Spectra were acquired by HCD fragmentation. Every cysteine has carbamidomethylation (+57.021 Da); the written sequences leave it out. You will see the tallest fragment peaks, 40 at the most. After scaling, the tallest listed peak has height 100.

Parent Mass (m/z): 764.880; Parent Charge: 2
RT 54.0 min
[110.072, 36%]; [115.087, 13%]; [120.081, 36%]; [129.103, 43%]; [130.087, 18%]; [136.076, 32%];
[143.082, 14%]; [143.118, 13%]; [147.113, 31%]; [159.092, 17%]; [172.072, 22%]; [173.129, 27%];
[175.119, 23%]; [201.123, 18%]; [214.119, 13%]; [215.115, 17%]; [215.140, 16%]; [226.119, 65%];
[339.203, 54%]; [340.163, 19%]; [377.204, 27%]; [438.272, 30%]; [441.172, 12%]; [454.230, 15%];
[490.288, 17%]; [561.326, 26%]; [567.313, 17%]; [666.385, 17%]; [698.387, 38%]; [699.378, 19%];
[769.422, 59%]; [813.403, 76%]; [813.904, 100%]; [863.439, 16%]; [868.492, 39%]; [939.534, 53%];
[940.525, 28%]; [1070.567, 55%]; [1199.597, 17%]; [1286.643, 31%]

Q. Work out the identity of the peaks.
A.
110.07: imm. H
129.10: y1-H2O
130.09: y1-NH3
147.11: y1
172.07: b3
377.20: y3
441.17: b6-H2O
490.29: y4
561.33: y5
698.39: y6
769.42: y7
868.49: y8
939.53: y9
1070.57: y10
1286.64: y12

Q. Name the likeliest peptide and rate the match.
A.
- GGGASEMAVAHALTEK: almost certain

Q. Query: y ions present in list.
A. y1, y3, y4, y5, y6, y7, y8, y9, y10 and y12.

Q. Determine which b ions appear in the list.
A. b3.

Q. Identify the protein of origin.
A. T-complex protein 1 subunit gamma (CCT3, P49368), residues 410 to 425.